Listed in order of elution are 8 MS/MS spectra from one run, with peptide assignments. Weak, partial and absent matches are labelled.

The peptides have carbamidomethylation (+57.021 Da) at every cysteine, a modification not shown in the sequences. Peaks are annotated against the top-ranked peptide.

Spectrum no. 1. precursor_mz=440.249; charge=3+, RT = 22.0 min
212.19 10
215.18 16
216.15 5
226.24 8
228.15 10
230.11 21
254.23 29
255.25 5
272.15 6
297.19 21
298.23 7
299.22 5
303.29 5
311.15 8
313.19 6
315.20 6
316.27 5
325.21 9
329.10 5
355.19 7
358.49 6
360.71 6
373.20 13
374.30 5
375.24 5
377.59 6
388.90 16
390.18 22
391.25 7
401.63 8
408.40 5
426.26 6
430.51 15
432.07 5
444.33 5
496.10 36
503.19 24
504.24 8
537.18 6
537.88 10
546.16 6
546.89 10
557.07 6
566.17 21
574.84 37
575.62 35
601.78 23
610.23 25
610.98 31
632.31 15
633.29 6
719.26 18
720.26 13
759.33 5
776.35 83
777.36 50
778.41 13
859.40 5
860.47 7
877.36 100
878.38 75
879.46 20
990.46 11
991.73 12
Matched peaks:
y8 877.36
y7 776.35
y7 isotope 777.36
y11++ 574.84
y9++ 496.10
y12++ 610.23
y4 503.19
y12-NH3++ or y12-H2O++ 601.78
y3 390.18
y6 719.26
y7++ 388.90
y5 632.31
y3-NH3 373.20
y9 990.46
b3 228.15
b4-H2O 311.15
y4 isotope 504.24
y3 isotope 391.25
b6++ 272.15
y5 isotope 633.29
y10++ 546.16
b4 329.10
y8-H2O 859.40
y7-NH3 759.33
Peptide call: VAGTITGSEISKR (prob. 99%)
Source protein: Glutamate synthase [NADPH] large chain (gltA, P39812) | Measured neutral mass: 1317.725 Da

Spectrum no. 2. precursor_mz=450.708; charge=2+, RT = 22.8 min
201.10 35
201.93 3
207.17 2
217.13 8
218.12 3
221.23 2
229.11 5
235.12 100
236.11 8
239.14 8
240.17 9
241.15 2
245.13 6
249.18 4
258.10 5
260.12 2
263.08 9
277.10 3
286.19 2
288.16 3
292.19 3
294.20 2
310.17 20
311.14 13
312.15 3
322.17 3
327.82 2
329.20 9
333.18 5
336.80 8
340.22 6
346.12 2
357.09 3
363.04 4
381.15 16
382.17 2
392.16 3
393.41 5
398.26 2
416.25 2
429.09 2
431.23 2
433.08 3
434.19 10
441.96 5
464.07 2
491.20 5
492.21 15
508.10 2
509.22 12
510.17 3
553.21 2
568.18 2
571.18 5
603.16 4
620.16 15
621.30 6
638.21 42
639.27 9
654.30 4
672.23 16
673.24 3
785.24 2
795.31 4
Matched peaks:
a2 235.12
y5 638.21
y2 310.17
y3 381.15
y4-NH3 or a4 492.21
y4 509.22
b2 263.08
y5 isotope 639.27
b2-H2O 245.13
y4-H2O 491.20
y2-H2O 292.19
y4 isotope 510.17
b3 392.16
y3 isotope 382.17
Peptide call: DFEQAYK (prob. 98%)
Measured neutral mass: 899.401 Da

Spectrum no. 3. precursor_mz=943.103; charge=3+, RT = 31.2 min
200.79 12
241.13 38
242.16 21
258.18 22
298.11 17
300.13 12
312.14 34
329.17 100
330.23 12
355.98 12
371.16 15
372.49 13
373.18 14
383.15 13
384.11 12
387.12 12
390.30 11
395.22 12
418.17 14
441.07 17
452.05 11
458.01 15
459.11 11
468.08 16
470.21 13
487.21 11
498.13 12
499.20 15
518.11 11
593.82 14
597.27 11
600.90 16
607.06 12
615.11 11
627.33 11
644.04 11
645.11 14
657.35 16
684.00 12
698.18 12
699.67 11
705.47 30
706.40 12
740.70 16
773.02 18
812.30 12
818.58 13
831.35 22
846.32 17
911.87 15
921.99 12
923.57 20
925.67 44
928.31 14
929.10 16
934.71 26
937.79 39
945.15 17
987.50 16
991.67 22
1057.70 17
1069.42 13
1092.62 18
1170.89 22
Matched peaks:
y3 329.17
b2-NH3 241.13
y3-NH3 312.14
y12++ 705.47
b14++ 831.35
b2 258.18
y17++ or b17-H2O++ 991.67
y8-H2O 923.57
y19++ 1092.62
b7 846.32
b3 418.17
y9 1069.42
b6-NH3 698.18
b4-NH3 498.13
b5-NH3 627.33
Peptide call: TRCPEAMPECGESRPQLQEIEPGR (prob. 90%)
Source protein: Putative oligopeptide transport ATP-binding protein YkfD (ykfD, C0SP98) | Measured neutral mass: 2826.287 Da

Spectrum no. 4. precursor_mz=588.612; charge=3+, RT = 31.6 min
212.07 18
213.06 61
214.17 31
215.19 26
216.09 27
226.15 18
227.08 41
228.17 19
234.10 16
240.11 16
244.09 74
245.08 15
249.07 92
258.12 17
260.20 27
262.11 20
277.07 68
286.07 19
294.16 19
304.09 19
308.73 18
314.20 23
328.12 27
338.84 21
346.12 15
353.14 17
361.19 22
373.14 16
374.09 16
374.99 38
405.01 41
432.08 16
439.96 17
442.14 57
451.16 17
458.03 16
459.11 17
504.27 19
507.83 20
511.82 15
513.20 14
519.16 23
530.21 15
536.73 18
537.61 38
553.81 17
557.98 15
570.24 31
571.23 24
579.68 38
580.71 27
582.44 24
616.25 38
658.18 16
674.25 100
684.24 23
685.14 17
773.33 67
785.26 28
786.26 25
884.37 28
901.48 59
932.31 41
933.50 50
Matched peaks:
y6 616.25
b3 314.20
y5 519.16
y4 432.08
Peptide call: IAENM(ox)HTFGMPSTVGR (prob. 75%); alternatively IAENMHTFGM(ox)PSTVGR (prob. 10%)
Positional isomers that this scan does not fully resolve.
Source protein: HTH-type transcriptional repressor OpcR (opcR, O34709) | Measured neutral mass: 1762.814 Da

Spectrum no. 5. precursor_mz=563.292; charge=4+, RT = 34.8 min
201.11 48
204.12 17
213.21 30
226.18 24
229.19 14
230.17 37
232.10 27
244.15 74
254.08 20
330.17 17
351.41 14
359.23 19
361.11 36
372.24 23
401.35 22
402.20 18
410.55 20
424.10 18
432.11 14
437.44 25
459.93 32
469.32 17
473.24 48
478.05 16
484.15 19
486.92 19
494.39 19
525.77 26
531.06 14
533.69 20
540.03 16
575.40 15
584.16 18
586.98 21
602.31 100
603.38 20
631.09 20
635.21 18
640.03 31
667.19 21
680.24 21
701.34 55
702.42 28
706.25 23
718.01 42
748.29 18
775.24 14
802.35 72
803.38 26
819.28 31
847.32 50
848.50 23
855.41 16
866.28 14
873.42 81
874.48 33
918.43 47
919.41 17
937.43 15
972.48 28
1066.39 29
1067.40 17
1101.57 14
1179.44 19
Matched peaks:
y5 602.31
y8 873.42
y2 244.15
y7 802.35
y6 701.34
b7 847.32
y4 473.24
b8 918.43
y19+++ 718.01
y8 isotope 874.48
b8++ 459.93
b11++ 640.03
b2 213.21
y9 972.48
y7 isotope 803.38
b7 isotope 848.50
y3 372.24
b12-H2O++ or y18+++ 680.24
y11++ 586.98
y5 isotope 603.38
b4 484.15
y9++ 486.92
b7++ 424.10
b8 isotope 919.41
y8-H2O 855.41
b10++ 575.40
b14++ 775.24
y10 1101.57
Peptide call: VLDRFSEACAEVATVETKPK (prob. 99%)
Source protein: Translation initiation factor IF-3 (infC, P55872) | Measured neutral mass: 2249.139 Da

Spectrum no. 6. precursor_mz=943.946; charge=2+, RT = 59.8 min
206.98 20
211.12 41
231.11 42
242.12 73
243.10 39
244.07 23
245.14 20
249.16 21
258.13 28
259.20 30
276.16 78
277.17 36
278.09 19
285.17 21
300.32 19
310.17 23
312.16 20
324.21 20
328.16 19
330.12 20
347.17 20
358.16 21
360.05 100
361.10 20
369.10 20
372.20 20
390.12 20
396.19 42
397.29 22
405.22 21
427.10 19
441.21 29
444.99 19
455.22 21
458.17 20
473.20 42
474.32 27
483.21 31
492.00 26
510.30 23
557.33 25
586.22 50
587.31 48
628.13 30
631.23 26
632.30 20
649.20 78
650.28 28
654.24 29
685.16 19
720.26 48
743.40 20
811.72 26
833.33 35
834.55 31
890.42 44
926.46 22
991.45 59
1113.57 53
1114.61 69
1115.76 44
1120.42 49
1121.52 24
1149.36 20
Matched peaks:
b3 360.05
y5 649.20
y2 276.16
y9 991.45
y10 1120.42
y6 720.26
y8 890.42
b4 473.20
b2 231.11
y7 833.33
y2-H2O 258.13
y5 isotope 650.28
y5-H2O 631.23
y10 isotope 1121.52
b4-H2O 455.22
y3 405.22
b3 isotope 361.10
b10-H2O 1149.36
a4 444.99
Peptide call: DDEIFFETGLAPFETR (prob. 99%)
Source protein: 2,3-diketo-5-methylthiopentyl-1-phosphate enolase (mtnW, O31666) | Measured neutral mass: 1885.877 Da

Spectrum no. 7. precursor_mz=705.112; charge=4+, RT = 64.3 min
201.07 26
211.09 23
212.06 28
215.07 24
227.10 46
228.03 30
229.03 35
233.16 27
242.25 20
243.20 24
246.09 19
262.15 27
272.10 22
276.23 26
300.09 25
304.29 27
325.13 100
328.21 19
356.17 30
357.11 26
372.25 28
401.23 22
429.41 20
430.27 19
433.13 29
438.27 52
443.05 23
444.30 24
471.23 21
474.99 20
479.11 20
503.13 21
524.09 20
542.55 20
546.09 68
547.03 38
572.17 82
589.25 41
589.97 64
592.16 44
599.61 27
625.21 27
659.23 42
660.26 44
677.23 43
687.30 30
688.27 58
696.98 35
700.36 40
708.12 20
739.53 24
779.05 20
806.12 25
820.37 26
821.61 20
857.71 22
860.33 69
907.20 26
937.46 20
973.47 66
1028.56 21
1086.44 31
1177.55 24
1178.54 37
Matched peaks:
y4 546.09
b2 227.10
y11++ 660.26
y5 659.23
y9++ 589.25
b3 356.17
y3 433.13
y9 1177.55
b10 1028.56
a3 328.21
Peptide call: LLEPTFGGVNLEDIAAPNCFIIEER (prob. 90%)
Source protein: Bifunctional malic/malolactic enzyme (ytsJ, O34962) | Measured neutral mass: 2816.419 Da

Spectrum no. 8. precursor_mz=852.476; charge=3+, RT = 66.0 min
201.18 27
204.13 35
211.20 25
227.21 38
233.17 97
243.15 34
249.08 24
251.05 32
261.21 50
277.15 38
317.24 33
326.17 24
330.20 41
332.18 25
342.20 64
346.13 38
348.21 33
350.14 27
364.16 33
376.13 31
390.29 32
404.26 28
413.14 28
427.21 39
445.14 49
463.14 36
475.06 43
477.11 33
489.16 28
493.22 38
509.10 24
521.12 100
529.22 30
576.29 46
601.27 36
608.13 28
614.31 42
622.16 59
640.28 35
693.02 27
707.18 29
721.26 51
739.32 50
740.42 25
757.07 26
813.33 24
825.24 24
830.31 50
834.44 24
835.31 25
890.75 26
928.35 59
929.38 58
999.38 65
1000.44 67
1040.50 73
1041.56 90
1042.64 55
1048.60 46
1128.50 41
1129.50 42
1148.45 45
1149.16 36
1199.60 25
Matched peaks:
a2 233.17
y10 999.38
y9 or b17++ 928.35
y14++ 721.26
b2 261.21
y4 445.14
y22++ 1148.45
y4-H2O 427.21
y6 601.27
y2 204.13
y3 317.24
b3 348.21
y17++ 890.75
y8 813.33
Peptide call: IFSLNSNPELAKEIADIVGVQLGK (prob. 90%)
Source protein: Ribose-phosphate pyrophosphokinase (prs, P14193) | Measured neutral mass: 2554.406 Da

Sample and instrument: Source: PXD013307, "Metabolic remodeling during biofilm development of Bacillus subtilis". The analysed material came from Bacillus subtilis subsp. subtilis NCIB 3610 = ATCC 6051 = DSM 10. Conditions of this sample: strain: NCIB 3610; material: pellicle biofilm cells; time: 32 h. The digesting enzyme was trypsin. Fragment ions were generated by HCD. Fragment m/z values are accurate only to about 0.5.